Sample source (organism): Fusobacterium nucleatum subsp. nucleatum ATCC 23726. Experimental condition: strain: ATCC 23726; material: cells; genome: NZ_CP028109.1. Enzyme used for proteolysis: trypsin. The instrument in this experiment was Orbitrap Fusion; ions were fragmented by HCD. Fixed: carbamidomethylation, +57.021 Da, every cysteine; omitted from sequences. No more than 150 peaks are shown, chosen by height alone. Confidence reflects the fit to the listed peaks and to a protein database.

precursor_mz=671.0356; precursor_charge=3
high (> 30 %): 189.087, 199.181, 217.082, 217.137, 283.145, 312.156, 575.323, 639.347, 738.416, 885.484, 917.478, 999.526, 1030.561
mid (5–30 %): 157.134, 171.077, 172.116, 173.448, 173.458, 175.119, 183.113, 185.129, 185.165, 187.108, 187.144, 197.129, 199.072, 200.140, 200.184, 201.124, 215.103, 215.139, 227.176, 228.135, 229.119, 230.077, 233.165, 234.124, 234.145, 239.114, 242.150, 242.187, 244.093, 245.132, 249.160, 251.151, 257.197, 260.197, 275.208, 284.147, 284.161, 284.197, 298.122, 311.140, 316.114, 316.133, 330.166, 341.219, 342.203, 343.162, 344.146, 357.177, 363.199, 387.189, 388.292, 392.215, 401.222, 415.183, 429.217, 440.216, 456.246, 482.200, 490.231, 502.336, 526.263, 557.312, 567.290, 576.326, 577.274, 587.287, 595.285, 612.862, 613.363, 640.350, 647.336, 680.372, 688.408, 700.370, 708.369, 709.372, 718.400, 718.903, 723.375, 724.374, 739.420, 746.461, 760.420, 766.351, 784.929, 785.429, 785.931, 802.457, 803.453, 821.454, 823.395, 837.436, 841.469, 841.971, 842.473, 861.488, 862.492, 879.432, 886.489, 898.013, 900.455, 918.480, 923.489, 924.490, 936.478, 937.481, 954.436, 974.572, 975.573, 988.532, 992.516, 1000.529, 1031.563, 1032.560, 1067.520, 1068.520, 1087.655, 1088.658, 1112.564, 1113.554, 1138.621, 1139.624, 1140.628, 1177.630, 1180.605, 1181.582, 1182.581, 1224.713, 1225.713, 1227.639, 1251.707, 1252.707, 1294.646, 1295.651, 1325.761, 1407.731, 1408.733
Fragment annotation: 275.208 -> y2+; 388.292 -> y3+; 502.336 -> y4+; 746.461 -> y6+; 861.488 -> y7+; 974.572 -> y8+; 1087.655 -> y9+; 1224.713 -> y10+; 612.862 -> y10++; 1325.761 -> y11+; 784.929 -> y13++; 841.469 -> y14++; 898.013 -> y15++; 217.082 -> b2+; 330.166 -> b3+; 257.197 -> y2-H2O+; 199.072 -> b2-H2O+; 312.156 -> b3-H2O+; 924.490 -> b16-NH3++; 189.087 -> a2+; 341.219 -> int(LNI); 357.177 -> int(IDQ); 482.200 -> int(DQTH); 613.363 -> y10++ iso1; 785.429 -> y13++ iso1; 785.931 -> y13++ iso2; 841.971 -> y14++ iso1; 842.473 -> y14++ iso2; 862.492 -> y7+ iso1; 975.573 -> y8+ iso1; 1088.658 -> y9+ iso1; 1225.713 -> y10+ iso1
Peptide matches:
- DTIIDQTHLIDMLNIKK | 0.99
Mods: none
Formula: C88H151N23O28S
Monoisotopic mass: 2010.0820 Da
Precursor mass error: +1.5 ppm
Share of listed intensity explained: 23%
Bond coverage: 12 of 16
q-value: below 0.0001
Observed mass: 2010.085 Da
Likely interfering peptide: LDLNFVIYTSR (2+), giving 175.119 -> y1+; 229.119 -> b2+; 342.203 -> b3+; 363.199 -> y3+; 456.246 -> b4+; 526.263 -> y4+; 639.347 -> y5+; 738.416 -> y6+; 885.484 -> y7+; 999.526 -> y8+; 1227.639 -> y10+